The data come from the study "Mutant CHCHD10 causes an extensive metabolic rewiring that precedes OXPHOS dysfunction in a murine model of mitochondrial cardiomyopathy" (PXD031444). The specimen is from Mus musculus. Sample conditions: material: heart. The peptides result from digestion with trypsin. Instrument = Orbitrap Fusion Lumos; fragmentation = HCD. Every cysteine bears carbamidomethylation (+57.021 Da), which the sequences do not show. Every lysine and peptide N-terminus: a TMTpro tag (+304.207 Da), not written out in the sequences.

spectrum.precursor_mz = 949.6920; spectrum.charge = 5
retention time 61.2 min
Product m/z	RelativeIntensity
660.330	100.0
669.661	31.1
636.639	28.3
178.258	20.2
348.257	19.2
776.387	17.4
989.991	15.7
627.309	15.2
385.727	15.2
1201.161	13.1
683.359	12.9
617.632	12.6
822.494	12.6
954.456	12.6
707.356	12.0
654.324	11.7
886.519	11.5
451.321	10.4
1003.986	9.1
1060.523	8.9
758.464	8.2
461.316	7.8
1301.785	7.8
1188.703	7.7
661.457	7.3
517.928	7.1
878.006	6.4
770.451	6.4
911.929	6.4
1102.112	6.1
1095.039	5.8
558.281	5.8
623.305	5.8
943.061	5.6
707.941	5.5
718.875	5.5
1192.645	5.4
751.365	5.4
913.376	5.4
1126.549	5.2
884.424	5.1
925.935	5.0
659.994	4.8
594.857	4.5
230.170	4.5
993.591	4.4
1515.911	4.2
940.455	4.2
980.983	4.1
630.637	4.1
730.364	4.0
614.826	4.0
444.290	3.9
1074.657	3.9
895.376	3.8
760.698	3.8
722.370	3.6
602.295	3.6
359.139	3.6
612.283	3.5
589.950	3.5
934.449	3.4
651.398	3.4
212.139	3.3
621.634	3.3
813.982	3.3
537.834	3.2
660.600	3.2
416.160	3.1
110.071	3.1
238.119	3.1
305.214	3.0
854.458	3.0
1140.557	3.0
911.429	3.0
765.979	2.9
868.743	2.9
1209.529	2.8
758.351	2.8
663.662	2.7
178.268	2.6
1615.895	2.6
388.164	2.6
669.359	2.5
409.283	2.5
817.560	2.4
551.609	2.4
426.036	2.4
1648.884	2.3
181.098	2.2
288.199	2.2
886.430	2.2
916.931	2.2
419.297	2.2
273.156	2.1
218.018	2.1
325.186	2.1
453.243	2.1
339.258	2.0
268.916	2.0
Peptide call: RPPDAGGCLHADTDM(+15.99)GVLCPTGCTLQQTLLNQERPIK, 90%
Monoisotopic mass: 4743.3850 Da | Intensity explained: 36% | Bond coverage: 24 of 36 | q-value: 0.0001 | From protein: Fibrinogen beta chain (Fgb, Q8K0E8) | Location: 78-114
Labelled peaks:
* 451.321 = y1
* 661.457 = y3
* 817.560 = y4
* 409.283 = y4++
* 1074.657 = y6
* 537.834 = y6++
* 1188.703 = y7
* 594.857 = y7++
* 1301.785 = y8
* 651.398 = y8++
* 707.941 = y9++
* 1515.911 = y10
* 758.464 = y10++
* 822.494 = y11++
* 886.519 = y12++
* 943.061 = y13++
* 993.591 = y14++
* 1102.112 = y16++
* 1201.161 = y18++
* 854.458 = y19+++
* 461.316 = b1
* 770.451 = b4
* 385.727 = b4++
* 558.281 = b8++
* 614.826 = b9++
* 683.359 = b10++
* 718.875 = b11++
* 776.387 = b12++
* 517.928 = b12+++
* 551.609 = b13+++
* 884.424 = b14++
* 589.950 = b14+++
* 813.982 = y11-NH3++
* 878.006 = y12-NH3++
* 1192.645 = y18-NH3++
* 359.139 = int(CPT)
* 388.164 = int(GGCL)
* 416.160 = int(CPTG)
* 110.071 = imm H
* 305.214 = whole tag